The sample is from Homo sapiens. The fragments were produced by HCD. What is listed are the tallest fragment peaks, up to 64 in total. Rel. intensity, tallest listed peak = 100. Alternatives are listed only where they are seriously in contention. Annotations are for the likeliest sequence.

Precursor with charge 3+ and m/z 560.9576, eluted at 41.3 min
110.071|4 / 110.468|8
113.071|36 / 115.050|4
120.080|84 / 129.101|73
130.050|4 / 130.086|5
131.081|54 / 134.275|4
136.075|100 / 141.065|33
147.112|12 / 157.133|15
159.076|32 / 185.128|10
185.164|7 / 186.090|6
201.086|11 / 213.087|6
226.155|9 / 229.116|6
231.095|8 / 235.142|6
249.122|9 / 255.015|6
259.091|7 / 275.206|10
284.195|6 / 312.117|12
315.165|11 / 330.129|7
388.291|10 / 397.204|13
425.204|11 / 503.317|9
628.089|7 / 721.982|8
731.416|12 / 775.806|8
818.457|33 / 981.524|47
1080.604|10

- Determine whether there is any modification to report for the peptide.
  None.

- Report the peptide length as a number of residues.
  It contains 15 residues.

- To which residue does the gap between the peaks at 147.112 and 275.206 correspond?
  Delta = 128.094; match: lysine (K) (residue mass 128.095).

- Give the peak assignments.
  - y1-H2O, 129.101
- y1-NH3, 130.086
- a2, 131.081
- Imm-Y, 136.075
- b2-H2O, 141.065
- y1, 147.112
- internal AI-CO, 157.133
- b2, 159.076
- internal AI, 185.128
- internal EA, 201.086
- internal TE-H2O, 213.087
- internal DI, 229.116
- internal TE, 231.095
- internal EE, 259.091
- y2, 275.206
- internal AIV, 284.195
- internal EEA-H2O, 312.117
- internal EEA, 330.129
- y3, 388.291
- y4, 503.317
- y7, 818.457
- y8, 981.524

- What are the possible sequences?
  GTEEAIVYSDIDLKK
Probability correct: 0.99

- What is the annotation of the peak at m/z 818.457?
  The peak at m/z 818.457 is assigned to y7, which represents the last 7 residues (SDIDLKK), charge 1+.